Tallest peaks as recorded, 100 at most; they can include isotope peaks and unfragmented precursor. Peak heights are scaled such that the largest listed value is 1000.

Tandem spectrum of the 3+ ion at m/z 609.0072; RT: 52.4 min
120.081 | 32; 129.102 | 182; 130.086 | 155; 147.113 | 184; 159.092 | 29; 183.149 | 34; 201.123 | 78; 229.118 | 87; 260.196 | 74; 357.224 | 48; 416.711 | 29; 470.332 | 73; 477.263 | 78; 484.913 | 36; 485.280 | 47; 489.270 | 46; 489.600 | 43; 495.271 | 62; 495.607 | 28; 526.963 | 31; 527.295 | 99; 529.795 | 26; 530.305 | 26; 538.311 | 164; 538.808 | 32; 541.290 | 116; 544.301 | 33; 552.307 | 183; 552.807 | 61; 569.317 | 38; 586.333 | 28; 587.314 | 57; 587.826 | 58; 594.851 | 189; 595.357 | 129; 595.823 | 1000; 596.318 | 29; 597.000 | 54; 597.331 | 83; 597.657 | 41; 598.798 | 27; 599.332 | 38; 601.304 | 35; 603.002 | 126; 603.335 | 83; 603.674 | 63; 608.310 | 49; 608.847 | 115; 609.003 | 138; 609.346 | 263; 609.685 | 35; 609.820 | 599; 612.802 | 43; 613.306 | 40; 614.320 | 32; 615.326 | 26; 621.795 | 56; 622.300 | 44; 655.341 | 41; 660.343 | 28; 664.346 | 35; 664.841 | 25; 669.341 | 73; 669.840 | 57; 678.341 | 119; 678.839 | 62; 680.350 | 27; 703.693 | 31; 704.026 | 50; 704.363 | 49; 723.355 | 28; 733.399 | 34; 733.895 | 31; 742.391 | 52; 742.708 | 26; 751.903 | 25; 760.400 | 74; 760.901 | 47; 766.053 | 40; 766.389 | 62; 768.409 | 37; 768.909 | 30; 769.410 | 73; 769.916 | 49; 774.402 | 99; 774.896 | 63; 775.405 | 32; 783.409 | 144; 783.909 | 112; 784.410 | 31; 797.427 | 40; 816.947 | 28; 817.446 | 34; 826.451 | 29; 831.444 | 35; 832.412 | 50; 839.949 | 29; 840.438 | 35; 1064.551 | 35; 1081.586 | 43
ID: unidentified
Neutral mass: 1824.000 Da

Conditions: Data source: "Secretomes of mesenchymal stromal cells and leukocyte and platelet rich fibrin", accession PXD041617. The sample originates from Homo sapiens. Recorded for this sample: material: L-PRF conditioned medium; extract: conditioned medium, 3 kDa ultrafiltration. For digestion, trypsin was used. Mass spectrometer LTQ Orbitrap Elite, fragmentation HCD.